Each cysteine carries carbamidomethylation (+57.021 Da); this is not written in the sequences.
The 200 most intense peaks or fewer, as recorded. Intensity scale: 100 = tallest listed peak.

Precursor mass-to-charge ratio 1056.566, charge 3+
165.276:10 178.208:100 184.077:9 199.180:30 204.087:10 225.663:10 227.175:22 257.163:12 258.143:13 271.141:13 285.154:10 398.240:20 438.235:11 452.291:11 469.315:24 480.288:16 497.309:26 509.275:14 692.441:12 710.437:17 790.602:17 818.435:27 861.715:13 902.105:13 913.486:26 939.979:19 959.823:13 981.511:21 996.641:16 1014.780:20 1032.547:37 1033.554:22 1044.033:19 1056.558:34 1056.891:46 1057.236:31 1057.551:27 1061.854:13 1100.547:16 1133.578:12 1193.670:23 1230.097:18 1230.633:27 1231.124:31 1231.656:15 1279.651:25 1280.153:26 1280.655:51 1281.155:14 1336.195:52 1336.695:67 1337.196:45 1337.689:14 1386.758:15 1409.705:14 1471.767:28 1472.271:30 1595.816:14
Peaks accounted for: y3 (438.235) | y4 (509.275) | y9 (1032.547) | y11 (1280.655) | y12 (1409.705) | y16++ (939.979) | y18++ (1044.033) | y22++ (1279.651) | y23++ (1336.195) | b2 (227.175) | b4 (398.240) | b5 (497.309) | y2-NH3 (258.143) | a2 (199.180) | a5 (469.315) | GNV internal (271.141) | LGN internal (285.154) | y9 M+1 (1033.554) | y22++ M+1 (1280.153) | y23++ M+1 (1336.695) | y23++ M+2 (1337.196) | y23++ M+3 (1337.689)
Peptide call: LLGNVLVCVLAHHFGKEFTPQVQAAYQK 0.99
Modified residues: only the fixed ones
Chemical formula: C146H227N39O38S
Calculated monoisotopic mass: 3166.6750 Da
Share of listed intensity explained: 43%
Residues whose order the peaks leave open: G3-N4, V7-L10, A11-H12, H13-K16, F18-T19, P20-A24, Y26-K28

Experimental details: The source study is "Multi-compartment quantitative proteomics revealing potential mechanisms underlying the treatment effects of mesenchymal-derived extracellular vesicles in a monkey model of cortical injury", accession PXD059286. The sample under study is from Macaca mulatta. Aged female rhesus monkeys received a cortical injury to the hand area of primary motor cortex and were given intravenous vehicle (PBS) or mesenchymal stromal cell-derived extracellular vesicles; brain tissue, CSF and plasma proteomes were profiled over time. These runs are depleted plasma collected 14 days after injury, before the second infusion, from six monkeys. Recorded for this sample: material: depleted plasma; health: cortical injury of primary motor cortex; time: 14 days after injury (before second infusion). Protease: trypsin. The measurements used Orbitrap Fusion Lumos as the mass spectrometer and HCD for fragmentation.